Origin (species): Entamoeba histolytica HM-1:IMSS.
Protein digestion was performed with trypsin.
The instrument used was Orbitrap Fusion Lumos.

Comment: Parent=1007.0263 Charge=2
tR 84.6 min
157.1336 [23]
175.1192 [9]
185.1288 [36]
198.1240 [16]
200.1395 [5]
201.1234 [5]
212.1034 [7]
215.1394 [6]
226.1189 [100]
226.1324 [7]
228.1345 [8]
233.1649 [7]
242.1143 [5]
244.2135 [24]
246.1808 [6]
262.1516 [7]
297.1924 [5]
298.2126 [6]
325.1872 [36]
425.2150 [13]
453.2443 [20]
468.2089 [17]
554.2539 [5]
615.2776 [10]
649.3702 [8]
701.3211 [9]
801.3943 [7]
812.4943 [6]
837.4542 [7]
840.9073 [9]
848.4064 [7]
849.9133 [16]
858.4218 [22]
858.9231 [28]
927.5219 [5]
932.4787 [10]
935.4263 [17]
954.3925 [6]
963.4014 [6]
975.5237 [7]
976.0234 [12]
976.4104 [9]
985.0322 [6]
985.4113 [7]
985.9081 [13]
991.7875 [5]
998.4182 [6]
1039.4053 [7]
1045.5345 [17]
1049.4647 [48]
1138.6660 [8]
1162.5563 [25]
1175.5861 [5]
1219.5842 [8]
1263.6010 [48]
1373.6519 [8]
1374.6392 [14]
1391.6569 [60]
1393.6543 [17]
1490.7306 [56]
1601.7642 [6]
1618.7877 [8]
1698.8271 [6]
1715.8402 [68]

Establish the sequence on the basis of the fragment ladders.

With m/z 1007.0263 and charge 2+, the precursor has a neutral mass of 2012.038 Da.

y series, C-terminal end first, starting from the mass of water plus a proton (19.018):
y1 175.1192: +156.1014 = R
y2 262.1516: +87.0324 = S
y3 425.2150: +163.0634 = Y
y4 554.2539: +129.0389 = E
y5 701.3211: +147.0672 = F
y7 935.4263: +234.1052 = a gap, perhaps A + Y, or F + S, or H + P
y8 1049.4647: +114.0384 = N
y9 1162.5563: +113.0916 = L/I
y10 1263.6010: +101.0447 = T
y11 1391.6569: +128.0559 = Q
y12 1490.7306: +99.0737 = V
y13 1618.7877: +128.0571 = Q
y14 1715.8402: +97.0525 = P
Delta mass, final y ion to intact peptide (MH+): 297.21 = an unassigned stretch

b series (read from the N-terminus; start 1.007, a proton):
b2 185.1288: +184.1215 = a gap, perhaps A + L/I
b3 298.2126: +113.0838 = L/I

Together the steps give <gap 184.1215>LPQVQTLN<gap 234.1052>FEYSR, with each open stretch written as its mass. Leu and Ile weigh the same, so both are written L.

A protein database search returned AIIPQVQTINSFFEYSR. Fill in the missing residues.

- AI: calculated 184.121, observed 184.1215
- SF: calculated 234.100, observed 234.1052
The peptide's calculated mass is 2012.037 Da.

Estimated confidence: confident
Fragment assignments: a2 at 157.1336, y1 at 175.1192, b2 at 185.1288, PQ-CO internal at 198.1240, QV-CO internal at 200.1395, TI internal at 215.1394, PQ internal at 226.1189, QV internal at 228.1345, y2 at 262.1516, b3 at 298.2126, PQV internal at 325.1872, y3 at 425.2150, PQVQ internal at 453.2443, y4 at 554.2539, y5 at 701.3211, y14-NH3(2+) at 849.9133, y14(2+) at 858.4218, y14(2+) 13C at 858.9231, y7 at 935.4263, y8 at 1049.4647, y9 at 1162.5563, y10 at 1263.6010, y11-H2O at 1373.6519, y11-NH3 at 1374.6392, y11 at 1391.6569, y12 at 1490.7306, y13-NH3 at 1601.7642, y13 at 1618.7877, y14-NH3 at 1698.8271, y14 at 1715.8402